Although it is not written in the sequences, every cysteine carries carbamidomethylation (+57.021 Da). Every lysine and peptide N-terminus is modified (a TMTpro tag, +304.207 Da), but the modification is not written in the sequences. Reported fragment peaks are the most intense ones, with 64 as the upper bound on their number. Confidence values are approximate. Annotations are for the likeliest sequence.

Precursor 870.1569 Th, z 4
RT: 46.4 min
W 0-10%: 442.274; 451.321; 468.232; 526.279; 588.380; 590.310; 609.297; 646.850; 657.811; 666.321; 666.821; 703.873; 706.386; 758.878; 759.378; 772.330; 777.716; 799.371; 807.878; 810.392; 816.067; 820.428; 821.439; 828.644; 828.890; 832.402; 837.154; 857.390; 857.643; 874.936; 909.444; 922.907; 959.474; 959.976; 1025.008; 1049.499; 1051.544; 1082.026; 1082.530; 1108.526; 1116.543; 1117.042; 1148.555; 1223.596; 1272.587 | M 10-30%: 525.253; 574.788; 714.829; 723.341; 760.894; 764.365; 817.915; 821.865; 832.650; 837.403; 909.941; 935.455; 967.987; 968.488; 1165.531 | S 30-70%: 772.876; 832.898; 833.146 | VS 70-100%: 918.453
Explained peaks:
- 918.453: y13^2
- 772.876: b11-98^2
- 968.488: y14^2 M+1
- 821.865: b11^2
- 967.987: y14^2
- 817.915: y11^2
- 723.341: b10-98^2
- 909.941: y13-17^2
- 935.455: b5
- 574.788: b7^2
- 760.894: y10^2
- 525.253: b6^2
- 1165.531: y17^2
- 1025.008: y15^2
- 1117.042: y17-98^2 M+1
- 468.232: b5^2
- 1049.499: b6
- 666.821: b9-98^2 M+1
- 526.279: y6^2
- 666.321: b9-98^2
- 451.321: y1
- 874.936: y12^2
- 959.976: y14-17^2 M+1
- 706.386: b3
- 772.330: b10^2
- 609.297: b8-98^2
- 646.850: y8^2
- 1082.530: y16^2 M+1
- 703.873: y9^2
- 959.474: y14-17^2
- 820.428: b4
- 442.274: b1
- 909.444: y13-18^2
- 1116.543: y17-98^2
- 1051.544: y6
- 588.380: y2
- 1082.026: y16^2
- 590.310: y7^2
Likeliest peptide: HTYNDNVS(ph)NNVSNNNNIQGEYNHK
Conf.: 99%
Modified residues: phosphorylation on S8 | Elemental formula: C130[13C]14H220N41[15N]4O53P | Theoretical neutral mass: 3476.5992 Da | Mass error: -0.2 ppm | Intensity explained: 67% | Protein: Putative E3 ubiquitin-protein ligase protein PFF1365c (PFF1365c, C6KTB7) | Protein positions: 9019-9042 | Order not shown by the fragments: T2-Y3, G19-N22

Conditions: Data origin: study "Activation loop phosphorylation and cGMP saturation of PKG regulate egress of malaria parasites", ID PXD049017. The sample was taken from Plasmodium falciparum 3D7. Conditions of this sample: strain: 3D7; material: schizonts; treatment: compound 2 for 2 h then washout for 15 min; extract: phosphopeptides (SMOAC TiO2 and Fe-NTA), high pH reversed-phase fraction; tmt mix: PKG-GFP control, pkg T695A and pkg T695E lines (rapamycin treated), 3 biological x 2 technical replicates; fraction: 4. Digestion of the proteins employed trypsin. Recorded with CID fragmentation (instrument: Orbitrap Eclipse).